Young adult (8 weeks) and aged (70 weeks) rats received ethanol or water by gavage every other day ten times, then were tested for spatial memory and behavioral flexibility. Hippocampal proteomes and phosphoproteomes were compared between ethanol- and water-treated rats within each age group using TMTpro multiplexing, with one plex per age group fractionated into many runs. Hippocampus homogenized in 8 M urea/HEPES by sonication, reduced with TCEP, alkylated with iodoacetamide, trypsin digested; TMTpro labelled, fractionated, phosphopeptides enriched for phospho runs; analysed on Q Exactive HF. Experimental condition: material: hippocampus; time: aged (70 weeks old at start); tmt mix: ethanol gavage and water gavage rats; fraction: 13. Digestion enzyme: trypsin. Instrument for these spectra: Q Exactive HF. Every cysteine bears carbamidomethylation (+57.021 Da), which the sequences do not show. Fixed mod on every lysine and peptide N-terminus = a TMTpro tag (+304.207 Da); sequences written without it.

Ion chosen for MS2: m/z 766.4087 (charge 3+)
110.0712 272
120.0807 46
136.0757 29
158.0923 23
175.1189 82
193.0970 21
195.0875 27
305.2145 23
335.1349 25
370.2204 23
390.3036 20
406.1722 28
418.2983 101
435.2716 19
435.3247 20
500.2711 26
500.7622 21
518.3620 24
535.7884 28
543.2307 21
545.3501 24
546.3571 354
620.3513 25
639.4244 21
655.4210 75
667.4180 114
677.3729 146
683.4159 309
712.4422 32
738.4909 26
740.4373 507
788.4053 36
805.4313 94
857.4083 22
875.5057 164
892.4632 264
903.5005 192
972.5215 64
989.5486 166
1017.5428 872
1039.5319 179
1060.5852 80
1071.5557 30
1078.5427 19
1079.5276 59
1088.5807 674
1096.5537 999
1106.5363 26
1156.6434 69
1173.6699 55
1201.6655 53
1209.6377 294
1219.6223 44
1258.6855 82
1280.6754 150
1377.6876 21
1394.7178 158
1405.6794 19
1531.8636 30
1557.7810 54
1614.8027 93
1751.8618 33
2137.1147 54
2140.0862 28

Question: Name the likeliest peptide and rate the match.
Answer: {"LQHGYNAIGFSQGGQFLR": 0.99}

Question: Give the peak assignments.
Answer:
H immonium 110.0712
F immonium 120.0807
Y immonium 136.0757
y1-17 158.0923
y1 175.1189
int HG 195.0875
intact tag 305.2145
int GYN 335.1349
a1 390.3036
int GYNA 406.1722
b1 418.2983
y3 435.2716
b6-18^2+ 500.2711
b6-17^2+ 500.7622
a2 518.3620
b7-18^2+ 535.7884
b2 546.3571
y5 620.3513
a3 655.4210
y6 677.3729
b3 683.4159
a4 712.4422
b4 740.4373
y7-17 788.4053
y7 805.4313
a5 875.5057
y8 892.4632
b5 903.5005
a6 989.5486
b6 1017.5428
y9 1039.5319
a7 1060.5852
b7-17 1071.5557
y10-18 1078.5427
y10-17 1079.5276
b7 1088.5807
y10 1096.5537
a8 1173.6699
b8 1201.6655
y11 1209.6377
b9 1258.6855
y12 1280.6754
y13-17 1377.6876
y13 1394.7178
y14 1557.7810
y15 1614.8027
y16 1751.8618

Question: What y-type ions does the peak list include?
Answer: y1, y3, y5, y6, y7, y8, y9, y10, y11, y12, y13, y14, y15 and y16.

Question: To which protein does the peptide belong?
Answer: Palmitoyl-protein thioesterase 1 (Ppt1, P45479), residues 105 to 122.